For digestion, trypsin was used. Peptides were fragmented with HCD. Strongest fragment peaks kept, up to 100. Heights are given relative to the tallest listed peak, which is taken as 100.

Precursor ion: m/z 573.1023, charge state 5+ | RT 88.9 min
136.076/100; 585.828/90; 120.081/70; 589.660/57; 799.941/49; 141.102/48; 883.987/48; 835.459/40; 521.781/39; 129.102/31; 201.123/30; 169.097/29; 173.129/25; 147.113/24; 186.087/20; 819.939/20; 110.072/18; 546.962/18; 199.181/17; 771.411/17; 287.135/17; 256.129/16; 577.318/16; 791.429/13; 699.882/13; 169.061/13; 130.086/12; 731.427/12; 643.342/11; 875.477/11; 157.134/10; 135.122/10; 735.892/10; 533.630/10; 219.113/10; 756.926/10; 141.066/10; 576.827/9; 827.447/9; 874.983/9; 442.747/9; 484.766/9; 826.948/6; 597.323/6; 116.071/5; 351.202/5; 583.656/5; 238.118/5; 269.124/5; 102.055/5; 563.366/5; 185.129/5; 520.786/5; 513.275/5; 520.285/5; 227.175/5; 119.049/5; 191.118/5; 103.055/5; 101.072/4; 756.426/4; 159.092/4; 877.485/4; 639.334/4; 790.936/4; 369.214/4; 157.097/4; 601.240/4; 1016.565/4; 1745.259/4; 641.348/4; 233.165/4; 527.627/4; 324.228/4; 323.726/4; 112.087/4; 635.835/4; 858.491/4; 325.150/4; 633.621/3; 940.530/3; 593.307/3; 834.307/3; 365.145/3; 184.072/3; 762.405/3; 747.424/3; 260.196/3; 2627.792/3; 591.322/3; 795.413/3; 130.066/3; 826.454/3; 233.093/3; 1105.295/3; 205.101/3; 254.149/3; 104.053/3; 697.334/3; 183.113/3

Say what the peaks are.
147.113 -> y1 +K, 563.366 -> y4 +FLR, 877.485 -> y7 +QGE, 585.828 -> y9++ +HR, 643.342 -> y10++ +D, 699.882 -> y11++ +L, 756.426 -> y12++ +L, 799.941 -> y13++ +S, 533.630 -> y13+++, 835.459 -> y14++ +A, 883.987 -> y15++ +P, 589.660 -> y15+++, 940.530 -> y16++ +L, 186.087 -> b2 +AN, 287.135 -> b3 +T, 129.102 -> y1-H2O, 130.086 -> y1-NH3, 1016.565 -> y8-NH3, 576.827 -> y9-H2O++, 577.318 -> y9-NH3++, 747.424 -> y12-H2O++, 790.936 -> y13-H2O++, 791.429 -> y13-NH3++, 826.454 -> y14-H2O++, 826.948 -> y14-NH3++, 874.983 -> y15-H2O++, 875.477 -> y15-NH3++, 169.061 -> b2-NH3, 269.124 -> b3-H2O, 601.240 -> b6-H2O, 141.102 -> PA-CO internal, 169.097 -> PA internal, 173.129 -> SL-CO internal, 183.113 -> SL-H2O internal, 199.181 -> LL-CO internal, 201.123 -> SL internal, 205.101 -> TM-CO internal, 227.175 -> LL internal, 233.093 -> TM internal, 238.118 -> PAS-H2O internal, 256.129 -> PAS internal, 324.228 -> LLP internal, 365.145 -> SNY internal, 369.214 -> LPAS internal, 597.323 -> PASLLD internal, 101.072 -> immonium Q, 102.055 -> immonium E, 104.053 -> immonium M, 110.072 -> immonium H, 112.087 -> immonium R-NH3, 120.081 -> immonium F, 136.076 -> immonium Y, 827.447 -> y14-NH3++ isotope

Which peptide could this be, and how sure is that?
  ANTMSNYSLLPASLLDHRQGEFLRK (0.98)

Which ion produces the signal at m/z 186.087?
mz=186.087; ion=b2; description=the first 2 residues (AN), charge 1+